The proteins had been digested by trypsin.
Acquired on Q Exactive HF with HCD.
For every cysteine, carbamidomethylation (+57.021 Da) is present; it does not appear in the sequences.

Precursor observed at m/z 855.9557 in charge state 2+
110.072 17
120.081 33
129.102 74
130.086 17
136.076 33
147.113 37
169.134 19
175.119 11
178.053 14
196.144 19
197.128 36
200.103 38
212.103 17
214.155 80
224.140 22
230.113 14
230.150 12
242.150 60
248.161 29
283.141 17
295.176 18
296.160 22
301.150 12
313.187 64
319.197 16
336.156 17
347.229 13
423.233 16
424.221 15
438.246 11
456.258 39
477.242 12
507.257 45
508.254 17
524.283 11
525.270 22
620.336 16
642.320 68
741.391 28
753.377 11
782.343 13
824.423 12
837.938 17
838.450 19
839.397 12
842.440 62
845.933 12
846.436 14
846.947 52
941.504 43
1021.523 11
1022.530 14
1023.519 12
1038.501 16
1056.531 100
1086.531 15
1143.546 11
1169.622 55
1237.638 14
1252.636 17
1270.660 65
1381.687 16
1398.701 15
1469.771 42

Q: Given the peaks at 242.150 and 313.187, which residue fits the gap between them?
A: Delta = 71.037; match: alanine (A) (residue mass 71.037).

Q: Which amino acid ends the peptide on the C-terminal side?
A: Lysine, K.

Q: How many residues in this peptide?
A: A total of 16 residues.

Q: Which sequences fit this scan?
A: QLAQTIDVTVGEHTAK
Confidence in the match: almost certain, 98%
Next best: none

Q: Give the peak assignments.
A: 147.113 -> y1+ +K | 319.197 -> y3+ +TA | 456.258 -> y4+ +H | 642.320 -> y6+ +GE | 741.391 -> y7+ +V | 842.440 -> y8+ +T | 941.504 -> y9+ +V | 1056.531 -> y10+ +D | 1169.622 -> y11+ +I | 1270.660 -> y12+ +T | 1469.771 -> y14+ +AQ | 242.150 -> b2+ +QL | 313.187 -> b3+ +A | 129.102 -> y1-H2O+ | 130.086 -> y1-NH3+ | 438.246 -> y4-H2O+ | 824.423 -> y8-H2O+ | 1381.687 -> y13-NH3+ | 224.140 -> b2-H2O+ | 295.176 -> b3-H2O+ | 296.160 -> b3-NH3+ | 423.233 -> b4-H2O+ | 424.221 -> b4-NH3+ | 524.283 -> b5-H2O+ | 525.270 -> b5-NH3+ | 753.377 -> b7-NH3+ | 1237.638 -> b12-H2O+ | 214.155 -> a2+ | 846.947 -> parent-H2O++ | 200.103 -> int(AQ) | 212.103 -> int(QT-H2O) | 230.113 -> int(QT) | 283.141 -> int(AQT-H2O) | 301.150 -> int(AQT) | 110.072 -> immonium H